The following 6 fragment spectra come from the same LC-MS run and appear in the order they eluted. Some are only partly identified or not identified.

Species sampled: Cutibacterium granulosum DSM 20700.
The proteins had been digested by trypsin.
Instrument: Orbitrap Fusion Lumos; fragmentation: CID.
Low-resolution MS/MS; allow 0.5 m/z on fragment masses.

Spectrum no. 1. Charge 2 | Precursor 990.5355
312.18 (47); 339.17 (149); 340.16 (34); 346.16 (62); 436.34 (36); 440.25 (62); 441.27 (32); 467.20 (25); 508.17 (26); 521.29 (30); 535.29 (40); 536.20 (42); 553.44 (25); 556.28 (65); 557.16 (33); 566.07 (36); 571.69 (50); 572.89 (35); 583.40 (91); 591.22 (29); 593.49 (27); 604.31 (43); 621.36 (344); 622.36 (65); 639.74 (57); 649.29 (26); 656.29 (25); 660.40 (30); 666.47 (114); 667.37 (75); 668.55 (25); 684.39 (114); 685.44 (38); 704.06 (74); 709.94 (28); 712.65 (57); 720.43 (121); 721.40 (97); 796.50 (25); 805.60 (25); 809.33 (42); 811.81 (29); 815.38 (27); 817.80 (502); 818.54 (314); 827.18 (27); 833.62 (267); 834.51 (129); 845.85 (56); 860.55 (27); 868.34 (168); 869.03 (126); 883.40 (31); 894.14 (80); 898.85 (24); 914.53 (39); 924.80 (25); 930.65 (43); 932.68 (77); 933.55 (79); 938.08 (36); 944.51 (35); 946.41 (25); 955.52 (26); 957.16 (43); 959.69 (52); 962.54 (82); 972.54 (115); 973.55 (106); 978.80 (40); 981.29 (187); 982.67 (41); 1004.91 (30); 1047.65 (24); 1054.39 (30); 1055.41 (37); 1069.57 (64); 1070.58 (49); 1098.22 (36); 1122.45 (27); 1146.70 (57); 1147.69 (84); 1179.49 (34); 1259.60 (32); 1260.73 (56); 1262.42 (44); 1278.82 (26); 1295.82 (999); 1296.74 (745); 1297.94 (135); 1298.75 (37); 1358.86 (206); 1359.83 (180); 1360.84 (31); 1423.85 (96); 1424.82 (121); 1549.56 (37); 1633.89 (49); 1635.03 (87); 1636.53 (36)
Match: MITPLQPEHVLVGQNFR selected as M+1
Certainty: 0.99
Close rivals: none
PTMs: none; Molecular formula: C89H143N25O24S; Monoisotopic mass: 1978.0459 Da; Bonds covered: 9 of 16; Observed mass: 1979.056 Da (M+1 peak)
Fragment assignments: 436.34 [y3] | 621.36 [y5] | 622.36 [y5 isotope] | 666.47 [b6-H2O] | 684.39 [b6] | 685.44 [b6 isotope] | 720.43 [y6] | 817.80 [y14++] | 833.62 [y7] | 834.51 [y7 isotope] | 868.34 [y15++] | 894.14 [b16-H2O++] | 932.68 [y8] | 981.29 [precursor-H2O++] | 1047.65 [b9] | 1146.70 [b10] | 1278.82 [y11-NH3] | 1295.82 [y11] | 1296.74 [y11 isotope] | 1358.86 [b12] | 1359.83 [b12 isotope] | 1423.85 [y12] | 1633.89 [y14]

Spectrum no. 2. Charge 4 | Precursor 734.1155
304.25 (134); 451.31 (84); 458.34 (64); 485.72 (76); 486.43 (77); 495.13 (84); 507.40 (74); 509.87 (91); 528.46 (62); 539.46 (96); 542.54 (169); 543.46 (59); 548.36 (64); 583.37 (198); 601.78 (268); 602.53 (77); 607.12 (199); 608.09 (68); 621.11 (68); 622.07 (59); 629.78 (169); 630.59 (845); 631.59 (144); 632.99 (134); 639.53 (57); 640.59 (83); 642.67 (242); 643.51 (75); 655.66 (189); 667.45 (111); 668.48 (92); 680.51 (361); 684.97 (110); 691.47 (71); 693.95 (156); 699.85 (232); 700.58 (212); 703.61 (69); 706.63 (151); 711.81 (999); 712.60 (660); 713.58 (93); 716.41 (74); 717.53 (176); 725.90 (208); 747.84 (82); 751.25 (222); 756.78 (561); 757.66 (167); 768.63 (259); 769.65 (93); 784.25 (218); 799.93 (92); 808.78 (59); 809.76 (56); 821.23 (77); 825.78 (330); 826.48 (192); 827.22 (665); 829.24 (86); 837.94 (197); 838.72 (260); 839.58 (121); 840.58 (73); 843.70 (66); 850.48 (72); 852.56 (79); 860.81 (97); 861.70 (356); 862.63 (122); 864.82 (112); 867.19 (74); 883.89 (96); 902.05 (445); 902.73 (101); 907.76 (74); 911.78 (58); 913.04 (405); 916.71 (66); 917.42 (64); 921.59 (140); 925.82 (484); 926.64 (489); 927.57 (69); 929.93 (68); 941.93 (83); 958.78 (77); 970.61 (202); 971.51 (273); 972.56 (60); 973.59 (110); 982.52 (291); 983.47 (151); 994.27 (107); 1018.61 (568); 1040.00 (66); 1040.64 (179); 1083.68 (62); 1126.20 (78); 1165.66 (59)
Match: RLGVIGAN[Deamidated]GMIEADIYGN[Deamidated]VNSTHVMGSR
Certainty: 0.55
Close rivals: RLGVIGAN[Deamidated]GMIEADIYGNVN[Deamidated]STHVMGSR (prob. 0.40)
Too few site-determining ions to place the modification firmly.
Observed mass: 2932.433 Da
Fragment assignments for the leading candidate: 539.46 [b5] | 542.54 [b11++] | 601.78 [y11++] | 607.12 [b12++] | 630.59 [y12++] | 667.45 [b7] | 699.85 [b14++] | 711.81 [y13++] | 756.78 [b15++ or y21+++] | 768.63 [y14++] | 825.78 [y15++] | 837.94 [b16++] | 861.70 [y16++] | 925.82 [y17++] | 970.61 [b10] | 973.59 [b19++ or y18-H2O++] | 982.52 [y18++] | 1083.68 [b11]

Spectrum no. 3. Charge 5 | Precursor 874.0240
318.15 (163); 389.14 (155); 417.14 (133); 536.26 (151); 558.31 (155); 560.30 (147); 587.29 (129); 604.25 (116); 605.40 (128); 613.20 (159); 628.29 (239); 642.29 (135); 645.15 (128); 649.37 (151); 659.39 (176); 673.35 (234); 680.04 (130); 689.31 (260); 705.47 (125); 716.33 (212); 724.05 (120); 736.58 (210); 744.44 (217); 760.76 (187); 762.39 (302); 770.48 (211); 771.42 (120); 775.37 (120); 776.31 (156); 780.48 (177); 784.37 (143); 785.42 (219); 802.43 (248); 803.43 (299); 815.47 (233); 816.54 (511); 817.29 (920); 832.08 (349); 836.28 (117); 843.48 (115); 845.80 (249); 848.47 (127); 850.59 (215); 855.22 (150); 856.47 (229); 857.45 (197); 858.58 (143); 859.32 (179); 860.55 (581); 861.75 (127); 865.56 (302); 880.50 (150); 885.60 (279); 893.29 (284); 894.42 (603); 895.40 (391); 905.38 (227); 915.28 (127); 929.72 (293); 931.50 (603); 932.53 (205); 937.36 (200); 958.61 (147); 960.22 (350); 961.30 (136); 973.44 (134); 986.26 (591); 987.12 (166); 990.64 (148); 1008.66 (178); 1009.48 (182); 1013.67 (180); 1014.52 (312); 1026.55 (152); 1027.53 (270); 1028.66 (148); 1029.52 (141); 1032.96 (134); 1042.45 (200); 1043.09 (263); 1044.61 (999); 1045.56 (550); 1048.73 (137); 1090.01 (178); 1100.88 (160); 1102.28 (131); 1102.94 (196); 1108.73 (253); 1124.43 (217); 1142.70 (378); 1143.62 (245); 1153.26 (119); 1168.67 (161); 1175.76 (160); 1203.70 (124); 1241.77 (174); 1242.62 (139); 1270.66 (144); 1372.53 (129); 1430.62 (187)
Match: TTDVTGNIELPEGTEMVMPGDNTTMSVHLIHPVAMEEQLK selected as M+1
Certainty: 0.65
Close rivals: TTDVTGNIELPEGTEMVMPGDNTTMSVHLIHPVAMEEQ[Deamidated]LK (prob. 0.10); TTDVTGN[Deamidated]IELPEGTEMVMPGDNTTMSVHLIHPVAMEEQLK (prob. 0.10); TTDVTGNIELPEGTEMVMPGDN[Deamidated]TTMSVHLIHPVAMEEQLK (prob. 0.05)
The extra dalton could be deamidation or an isotope peak.
Protein match: Elongation factor Tu (tuf, U1G9Y4); Observed mass: 4365.084 Da (M+1 peak)
Fragment assignments for the leading candidate: 318.15 [b3] | 689.31 [b7] | 785.42 [b8-NH3] | 802.43 [b8] | 816.54 [y22+++] | 848.47 [y7] | 860.55 [y23+++] | 931.50 [b9] | 932.53 [b9 isotope] | 960.22 [b18++] | 1026.55 [b10-H2O or y9-H2O] | 1027.53 [b10-NH3 or y9-NH3] | 1044.61 [y9 or b10] | 1142.70 [b22-H2O++] | 1175.76 [y21++] | 1270.66 [b12]

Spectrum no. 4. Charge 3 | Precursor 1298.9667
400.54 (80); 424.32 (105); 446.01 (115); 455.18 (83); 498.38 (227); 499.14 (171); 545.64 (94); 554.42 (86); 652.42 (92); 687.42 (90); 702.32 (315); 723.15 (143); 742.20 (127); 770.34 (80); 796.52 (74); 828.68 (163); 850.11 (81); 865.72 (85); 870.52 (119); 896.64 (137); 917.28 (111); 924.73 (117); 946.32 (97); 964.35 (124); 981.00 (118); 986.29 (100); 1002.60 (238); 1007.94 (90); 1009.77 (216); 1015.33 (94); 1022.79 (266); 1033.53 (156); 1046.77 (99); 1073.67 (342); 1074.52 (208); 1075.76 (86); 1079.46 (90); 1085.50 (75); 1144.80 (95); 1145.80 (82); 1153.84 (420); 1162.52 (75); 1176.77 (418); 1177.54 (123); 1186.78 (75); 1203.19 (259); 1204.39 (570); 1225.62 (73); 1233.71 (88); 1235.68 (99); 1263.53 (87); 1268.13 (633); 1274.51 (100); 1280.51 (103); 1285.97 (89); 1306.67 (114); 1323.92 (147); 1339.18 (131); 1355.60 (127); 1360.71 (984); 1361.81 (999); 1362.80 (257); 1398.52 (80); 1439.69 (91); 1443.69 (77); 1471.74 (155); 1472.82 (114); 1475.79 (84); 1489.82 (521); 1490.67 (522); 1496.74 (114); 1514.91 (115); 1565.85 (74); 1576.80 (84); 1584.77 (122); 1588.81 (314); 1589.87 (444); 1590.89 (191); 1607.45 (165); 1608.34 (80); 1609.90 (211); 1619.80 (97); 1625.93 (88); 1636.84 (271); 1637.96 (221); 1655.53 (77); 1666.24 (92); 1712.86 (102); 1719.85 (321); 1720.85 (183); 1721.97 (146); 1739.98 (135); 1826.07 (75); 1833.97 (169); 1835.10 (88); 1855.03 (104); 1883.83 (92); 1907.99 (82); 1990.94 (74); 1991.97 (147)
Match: RLIDYGFHAPTMSFPVAGTLMVEPTESEDLAEVDR selected as M+1
Certainty: 0.99
Close rivals: none
PTMs: none; Molecular formula: C172H265N43O56S2; Monoisotopic mass: 3892.8652 Da; Bonds covered: 13 of 34; Observed mass: 3893.878 Da (M+1 peak)
Fragment assignments: 498.38 [b4] | 702.32 [y6] | 917.28 [b16++ or y16++] | 981.00 [b18++] | 1002.60 [b8] | 1022.79 [b19-H2O++ or y19-H2O++] | 1033.53 [y9] | 1073.67 [b9] | 1074.52 [b9 isotope] | 1144.80 [b21-H2O++] | 1153.84 [b21++] | 1162.52 [y10] | 1203.19 [y22++ or b22++] | 1263.53 [y11] | 1268.13 [b23++] | 1360.71 [y12] | 1361.81 [y12 isotope] | 1471.74 [b13-H2O or y13-H2O] | 1489.82 [b13 or y13] | 1588.81 [y14] | 1619.80 [b14-NH3] | 1636.84 [b14] | 1637.96 [b14 isotope] | 1719.85 [y15] | 1720.85 [y15 isotope] | 1990.94 [y18]

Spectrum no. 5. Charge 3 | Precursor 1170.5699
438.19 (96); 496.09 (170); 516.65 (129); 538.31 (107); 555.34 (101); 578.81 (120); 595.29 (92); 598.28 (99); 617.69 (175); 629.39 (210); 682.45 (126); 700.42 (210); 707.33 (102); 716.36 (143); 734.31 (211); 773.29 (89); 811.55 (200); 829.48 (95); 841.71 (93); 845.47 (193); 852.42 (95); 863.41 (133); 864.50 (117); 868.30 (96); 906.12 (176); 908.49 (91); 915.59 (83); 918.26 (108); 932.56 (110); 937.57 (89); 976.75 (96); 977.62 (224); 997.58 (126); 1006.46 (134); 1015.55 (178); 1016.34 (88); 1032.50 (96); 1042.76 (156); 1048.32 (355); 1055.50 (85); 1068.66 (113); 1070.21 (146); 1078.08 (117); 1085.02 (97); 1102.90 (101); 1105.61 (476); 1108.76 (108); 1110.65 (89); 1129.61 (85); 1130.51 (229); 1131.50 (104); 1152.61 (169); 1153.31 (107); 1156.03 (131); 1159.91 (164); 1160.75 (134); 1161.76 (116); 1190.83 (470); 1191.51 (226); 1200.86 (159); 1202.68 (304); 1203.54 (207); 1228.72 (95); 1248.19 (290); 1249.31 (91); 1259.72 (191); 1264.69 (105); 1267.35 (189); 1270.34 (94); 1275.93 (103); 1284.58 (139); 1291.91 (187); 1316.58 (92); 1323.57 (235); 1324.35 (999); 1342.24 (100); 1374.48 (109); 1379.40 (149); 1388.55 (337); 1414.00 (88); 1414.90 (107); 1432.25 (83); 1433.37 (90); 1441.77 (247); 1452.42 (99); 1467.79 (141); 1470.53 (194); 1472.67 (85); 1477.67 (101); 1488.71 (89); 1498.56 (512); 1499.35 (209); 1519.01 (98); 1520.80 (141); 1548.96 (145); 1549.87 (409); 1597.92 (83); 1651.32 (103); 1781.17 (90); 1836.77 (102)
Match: LAEVTGYEIEPADDLIESSSDN[Deamidated]GAYITVHSAIK selected as M+1
Certainty: 0.85
Close rivals: other (prob. 0.15)
PTMs: deamidation on N22; Molecular formula: C153H238N36O58; Monoisotopic mass: 3507.6781 Da; Bonds covered: 7 of 32; Protein match: Aspartate ammonia-lyase (aspA, U1EXG3); Observed mass: 3508.688 Da (M+1 peak)
Fragment assignments: 538.31 [y5-NH3] | 555.34 [y5] | 716.36 [b7-H2O] | 734.31 [b7] | 845.47 [b8-H2O or y24+++] | 863.41 [b8] | 1105.61 [b10] | 1202.68 [b11 or y23++] | 1267.35 [y24++] | 1323.57 [y25++] | 1388.55 [b13 or y26++] | 1477.67 [b28++] | 1498.56 [y28++] | 1548.96 [y29++]

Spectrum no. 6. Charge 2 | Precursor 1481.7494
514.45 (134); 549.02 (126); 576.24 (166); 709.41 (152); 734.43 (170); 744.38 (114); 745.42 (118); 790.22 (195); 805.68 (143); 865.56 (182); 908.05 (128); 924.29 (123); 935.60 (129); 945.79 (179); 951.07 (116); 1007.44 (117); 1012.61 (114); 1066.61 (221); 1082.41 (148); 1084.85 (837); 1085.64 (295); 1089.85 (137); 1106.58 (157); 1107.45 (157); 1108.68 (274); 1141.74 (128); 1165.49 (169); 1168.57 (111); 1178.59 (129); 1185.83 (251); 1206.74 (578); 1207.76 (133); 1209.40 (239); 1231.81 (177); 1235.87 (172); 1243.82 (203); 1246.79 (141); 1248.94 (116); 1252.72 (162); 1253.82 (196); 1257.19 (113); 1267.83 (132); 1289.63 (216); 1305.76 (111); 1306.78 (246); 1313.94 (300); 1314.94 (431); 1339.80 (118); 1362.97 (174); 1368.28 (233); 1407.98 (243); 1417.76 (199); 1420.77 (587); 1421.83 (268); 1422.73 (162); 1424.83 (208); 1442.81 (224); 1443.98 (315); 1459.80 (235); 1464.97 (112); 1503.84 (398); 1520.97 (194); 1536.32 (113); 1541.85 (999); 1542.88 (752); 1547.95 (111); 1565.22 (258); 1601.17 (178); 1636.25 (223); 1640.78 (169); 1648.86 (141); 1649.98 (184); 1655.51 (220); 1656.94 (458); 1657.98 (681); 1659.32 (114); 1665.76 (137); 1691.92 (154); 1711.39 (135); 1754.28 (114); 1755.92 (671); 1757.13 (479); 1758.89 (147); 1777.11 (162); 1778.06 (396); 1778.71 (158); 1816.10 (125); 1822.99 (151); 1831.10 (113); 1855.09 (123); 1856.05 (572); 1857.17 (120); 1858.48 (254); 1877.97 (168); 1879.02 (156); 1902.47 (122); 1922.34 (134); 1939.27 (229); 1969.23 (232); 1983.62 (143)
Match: IGITDMPHEIVVDVEQTPEEIEAQLR selected as M+1
Certainty: 0.90
Close rivals: IGITDMPHEIVVDVEQ[Deamidated]TPEEIEAQLR (prob. 0.05)
The extra dalton could be deamidation or an isotope peak.
PTMs: none; Molecular formula: C128H209N33O45S; Monoisotopic mass: 2960.4801 Da; Bonds covered: 11 of 25; Protein match: ATP-binding protein (L860_03640, A0A9X5R190); Observed mass: 2961.484 Da (M+1 peak)
Fragment assignments for the leading candidate: 865.56 [b8] | 1066.61 [y9-H2O] | 1084.85 [y9] | 1185.83 [y10] | 1206.74 [b11] | 1207.76 [b11 isotope] | 1231.81 [y21++] | 1305.76 [b12] | 1313.94 [y11] | 1339.80 [y23++] | 1420.77 [b13] | 1421.83 [b13 isotope] | 1424.83 [y12-H2O or y25++] | 1442.81 [y12] | 1541.85 [y13] | 1542.88 [y13 isotope] | 1648.86 [b15] | 1656.94 [y14] | 1755.92 [y15] | 1758.89 [b16-H2O] | 1777.11 [b16] | 1855.09 [y16] | 1877.97 [b17] | 1879.02 [b17 isotope]